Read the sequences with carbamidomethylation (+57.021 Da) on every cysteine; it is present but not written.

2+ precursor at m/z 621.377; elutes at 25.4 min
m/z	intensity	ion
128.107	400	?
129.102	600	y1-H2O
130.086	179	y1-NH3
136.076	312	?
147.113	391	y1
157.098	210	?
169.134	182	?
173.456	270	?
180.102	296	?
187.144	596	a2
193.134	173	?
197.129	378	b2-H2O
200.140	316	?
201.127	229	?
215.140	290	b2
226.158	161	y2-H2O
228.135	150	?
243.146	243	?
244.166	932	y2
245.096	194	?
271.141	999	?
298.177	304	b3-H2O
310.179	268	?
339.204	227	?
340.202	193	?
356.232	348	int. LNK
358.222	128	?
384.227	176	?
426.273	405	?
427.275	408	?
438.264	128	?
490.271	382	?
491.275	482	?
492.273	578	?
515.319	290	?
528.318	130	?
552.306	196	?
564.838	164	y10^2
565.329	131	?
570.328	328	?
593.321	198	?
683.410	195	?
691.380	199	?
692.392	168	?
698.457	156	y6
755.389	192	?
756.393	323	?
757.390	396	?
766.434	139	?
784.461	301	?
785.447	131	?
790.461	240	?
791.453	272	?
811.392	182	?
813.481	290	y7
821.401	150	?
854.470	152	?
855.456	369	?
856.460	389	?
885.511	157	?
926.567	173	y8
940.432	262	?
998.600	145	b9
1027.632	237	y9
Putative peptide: ITTLDLNKVPK
P(correct): 99%
Modified residues: none
Elemental formula: C56H100N14O17
Share of listed intensity explained: 29%
Backbone bonds with an ion: 7 of 10
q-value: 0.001
Source protein: Asparagine--tRNA ligase (asnS, Q8RH70)
Position in protein: 174-184

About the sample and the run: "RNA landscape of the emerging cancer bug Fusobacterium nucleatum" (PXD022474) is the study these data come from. Sample from Fusobacterium nucleatum subsp. nucleatum ATCC 23726. The sample: strain: ATCC 23726. Protease used: trypsin. The mass spectrometer used was Orbitrap Fusion, with HCD as the fragmentation method.